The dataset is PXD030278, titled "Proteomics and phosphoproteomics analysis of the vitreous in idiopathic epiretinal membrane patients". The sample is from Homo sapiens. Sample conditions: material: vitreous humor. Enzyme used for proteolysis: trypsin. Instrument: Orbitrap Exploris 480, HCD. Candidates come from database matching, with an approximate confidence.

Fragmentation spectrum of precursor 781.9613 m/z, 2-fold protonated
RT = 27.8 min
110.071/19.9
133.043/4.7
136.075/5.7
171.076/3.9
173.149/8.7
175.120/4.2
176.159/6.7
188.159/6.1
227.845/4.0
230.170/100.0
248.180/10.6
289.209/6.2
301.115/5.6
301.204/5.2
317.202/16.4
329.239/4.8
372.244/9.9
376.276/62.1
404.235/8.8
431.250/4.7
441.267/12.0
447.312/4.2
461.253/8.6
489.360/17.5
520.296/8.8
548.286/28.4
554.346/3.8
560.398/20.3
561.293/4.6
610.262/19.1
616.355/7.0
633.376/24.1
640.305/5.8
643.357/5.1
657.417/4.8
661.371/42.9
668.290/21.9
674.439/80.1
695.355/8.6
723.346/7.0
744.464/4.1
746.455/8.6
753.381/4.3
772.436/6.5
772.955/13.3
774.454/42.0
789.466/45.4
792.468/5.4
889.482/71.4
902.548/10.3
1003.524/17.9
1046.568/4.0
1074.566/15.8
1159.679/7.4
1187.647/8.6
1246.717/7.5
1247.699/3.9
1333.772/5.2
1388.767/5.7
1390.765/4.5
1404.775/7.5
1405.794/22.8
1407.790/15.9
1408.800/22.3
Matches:
  (+229.16)-SSGSLLN(+0.98)NAIK(+229.16) (almost certain, 99%)
Formula: C62[13C]8H121N15[15N]2O22
Monoisotopic mass: 1561.9081 Da
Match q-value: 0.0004
Observed mass: 1561.908 Da
What each peak is:
* 376.276 = y1
* 489.360 = y2
* 560.398 = y3
* 674.439 = y4
* 789.466 = y5
* 902.548 = y6
* 1159.679 = y9
* 1246.717 = y10
* 317.202 = b1
* 404.235 = b2
* 461.253 = b3
* 548.286 = b4
* 661.371 = b5
* 774.454 = b6
* 889.482 = b7
* 1003.524 = b8
* 1074.566 = b9
* 1187.647 = b10
* 657.417 = y4-NH3
* 772.436 = y5-NH3
* 643.357 = b5-H2O
* 289.209 = a1
* 520.296 = a4
* 633.376 = a5
* 1046.568 = a9
* 772.955 = p-H2O^2
* 301.115 = int N(+0.98)NA
* 230.170 = whole tag